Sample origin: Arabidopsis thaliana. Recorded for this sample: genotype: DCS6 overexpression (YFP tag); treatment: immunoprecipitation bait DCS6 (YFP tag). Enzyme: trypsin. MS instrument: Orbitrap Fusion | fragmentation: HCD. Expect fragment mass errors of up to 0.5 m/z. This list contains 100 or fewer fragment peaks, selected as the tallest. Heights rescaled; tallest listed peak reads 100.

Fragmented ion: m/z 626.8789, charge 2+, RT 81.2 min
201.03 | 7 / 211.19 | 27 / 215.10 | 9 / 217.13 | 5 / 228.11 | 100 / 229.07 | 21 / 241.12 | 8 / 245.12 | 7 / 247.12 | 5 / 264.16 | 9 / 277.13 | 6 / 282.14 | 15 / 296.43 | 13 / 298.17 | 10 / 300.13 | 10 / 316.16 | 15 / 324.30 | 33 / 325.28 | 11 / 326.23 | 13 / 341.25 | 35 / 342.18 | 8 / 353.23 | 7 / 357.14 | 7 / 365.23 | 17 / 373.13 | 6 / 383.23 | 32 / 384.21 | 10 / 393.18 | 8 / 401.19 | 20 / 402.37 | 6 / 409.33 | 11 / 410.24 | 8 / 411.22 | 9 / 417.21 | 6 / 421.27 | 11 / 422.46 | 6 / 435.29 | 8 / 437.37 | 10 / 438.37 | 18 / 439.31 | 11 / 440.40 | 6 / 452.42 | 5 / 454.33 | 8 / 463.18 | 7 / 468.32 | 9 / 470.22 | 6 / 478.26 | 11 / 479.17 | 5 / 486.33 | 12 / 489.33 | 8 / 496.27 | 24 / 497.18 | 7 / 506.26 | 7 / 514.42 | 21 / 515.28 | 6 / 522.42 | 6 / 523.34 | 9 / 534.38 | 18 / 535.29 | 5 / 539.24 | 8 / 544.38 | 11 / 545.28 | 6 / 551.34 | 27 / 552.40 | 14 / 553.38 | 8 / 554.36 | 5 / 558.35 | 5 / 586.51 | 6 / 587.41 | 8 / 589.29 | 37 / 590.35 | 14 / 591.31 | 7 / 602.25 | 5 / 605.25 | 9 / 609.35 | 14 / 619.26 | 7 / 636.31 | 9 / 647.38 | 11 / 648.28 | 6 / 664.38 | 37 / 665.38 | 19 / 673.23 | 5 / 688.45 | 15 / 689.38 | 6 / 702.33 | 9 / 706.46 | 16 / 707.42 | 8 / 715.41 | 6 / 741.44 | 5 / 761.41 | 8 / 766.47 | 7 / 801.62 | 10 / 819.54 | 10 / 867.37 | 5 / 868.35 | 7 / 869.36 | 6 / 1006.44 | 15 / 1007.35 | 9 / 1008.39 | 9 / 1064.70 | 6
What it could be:
1. LNLPILPTTTIG (0.99)
Chemical formula: C58H101N13O17 | Calculated monoisotopic mass: 1251.7438 Da | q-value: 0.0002 | Measured neutral mass: 1251.743 Da | Specificity: one end was not made by the enzyme | Stretches of unproven order: L1-N2, I11-G12
Fragment ions: 589.29 y6, 702.33 y7, 228.11 b2, 341.25 b3, 438.37 b4, 551.34 b5, 664.38 b6, 761.41 b7, 1064.70 b10, 373.13 y4-H2O, 324.30 b3-NH3, 421.27 b4-NH3, 534.38 b5-NH3, 647.38 b6-NH3, 523.34 a5, 535.29 b5-NH3 M+1, 590.35 y6 M+1, 648.28 b6-NH3 M+1, 665.38 b6 M+1